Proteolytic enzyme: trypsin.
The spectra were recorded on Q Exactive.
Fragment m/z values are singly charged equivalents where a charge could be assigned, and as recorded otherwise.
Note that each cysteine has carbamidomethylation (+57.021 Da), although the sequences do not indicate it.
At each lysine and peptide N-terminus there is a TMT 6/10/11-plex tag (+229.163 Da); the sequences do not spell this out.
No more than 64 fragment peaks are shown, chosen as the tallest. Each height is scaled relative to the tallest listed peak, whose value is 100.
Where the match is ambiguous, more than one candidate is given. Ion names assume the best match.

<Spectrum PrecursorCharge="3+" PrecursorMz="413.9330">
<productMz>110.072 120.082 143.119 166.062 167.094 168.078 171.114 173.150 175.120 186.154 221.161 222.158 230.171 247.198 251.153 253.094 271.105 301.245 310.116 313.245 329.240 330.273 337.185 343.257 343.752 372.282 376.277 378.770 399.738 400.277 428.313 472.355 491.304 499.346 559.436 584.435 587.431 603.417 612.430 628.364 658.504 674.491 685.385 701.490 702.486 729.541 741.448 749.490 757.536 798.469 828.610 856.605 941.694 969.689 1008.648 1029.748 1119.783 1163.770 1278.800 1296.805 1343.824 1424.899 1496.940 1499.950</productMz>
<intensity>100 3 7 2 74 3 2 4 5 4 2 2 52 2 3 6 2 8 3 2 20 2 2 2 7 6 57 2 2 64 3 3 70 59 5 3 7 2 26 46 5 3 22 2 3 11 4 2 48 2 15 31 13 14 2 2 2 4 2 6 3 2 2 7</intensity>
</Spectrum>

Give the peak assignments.
376.277 [y1+ +K], 491.304 [y2+ +D], 628.364 [y3+ +H], 741.448 [y4+ +L], 329.240 [b1+ +V], 400.277 [b2+ +A], 499.346 [b3+ +V], 612.430 [b4+ +L], 749.490 [b5+ +H], 301.245 [a1+], 372.282 [a2+], 584.435 [a4+], 143.119 [AV-CO internal], 171.114 [AV internal], 251.153 [LH internal], 253.094 [HD internal], 110.072 [imm H], 230.171 [cleaved tag]

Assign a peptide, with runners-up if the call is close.
VAVLHDK
Reliability: confident, 99%
Alternatives: n/a

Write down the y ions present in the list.
y1, y2, y3 and y4.